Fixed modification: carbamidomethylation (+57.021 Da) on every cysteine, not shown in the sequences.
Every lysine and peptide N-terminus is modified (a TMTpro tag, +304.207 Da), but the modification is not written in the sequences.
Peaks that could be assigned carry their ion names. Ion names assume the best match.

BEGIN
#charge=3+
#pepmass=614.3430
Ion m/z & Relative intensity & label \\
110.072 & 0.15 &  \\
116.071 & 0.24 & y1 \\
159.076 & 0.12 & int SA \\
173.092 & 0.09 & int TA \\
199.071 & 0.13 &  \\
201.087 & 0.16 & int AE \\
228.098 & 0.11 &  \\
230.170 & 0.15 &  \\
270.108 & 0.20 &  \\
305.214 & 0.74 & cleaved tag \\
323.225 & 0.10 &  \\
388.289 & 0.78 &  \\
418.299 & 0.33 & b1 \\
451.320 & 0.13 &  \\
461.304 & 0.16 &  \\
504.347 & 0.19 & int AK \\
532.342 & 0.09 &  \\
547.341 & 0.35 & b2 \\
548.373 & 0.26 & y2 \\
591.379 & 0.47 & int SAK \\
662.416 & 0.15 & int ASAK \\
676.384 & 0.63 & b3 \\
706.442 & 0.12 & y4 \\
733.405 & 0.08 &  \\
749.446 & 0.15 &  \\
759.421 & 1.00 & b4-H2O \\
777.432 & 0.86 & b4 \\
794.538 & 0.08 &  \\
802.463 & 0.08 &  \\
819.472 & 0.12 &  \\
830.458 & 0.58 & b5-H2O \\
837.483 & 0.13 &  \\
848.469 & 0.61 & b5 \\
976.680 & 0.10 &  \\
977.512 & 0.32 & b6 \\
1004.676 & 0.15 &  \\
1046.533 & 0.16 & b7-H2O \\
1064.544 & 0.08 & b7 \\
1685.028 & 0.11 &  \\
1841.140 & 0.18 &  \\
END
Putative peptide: IEETAESASAKP, probability 99%
Modifications: only the fixed ones; Chemical formula: C67[13C]14H135N15[15N]4O28; Calculated mass: 1840.0075 Da; Mass error: -0.2 ppm; Share of listed intensity explained: 70%; Backbone bonds with an ion: 10 of 11; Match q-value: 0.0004; Protein: Protein FAM162A (FAM162A, A0A9F2WJ09); Location: 144-155; Species: Python bivittatus; Residues the ladder does not order: S9-A10

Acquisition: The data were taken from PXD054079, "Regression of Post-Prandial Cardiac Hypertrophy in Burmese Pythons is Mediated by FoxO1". Biological source: Python bivittatus. Sample conditions: material: heart ventricle tissue; mixed: pooled feeding timepoints (TMT multiplex). Peptides were produced with trypsin as the protease. Mass spectrometer used: Q Exactive HF-X. Charge deconvolution was applied to those fragments whose charge was readable.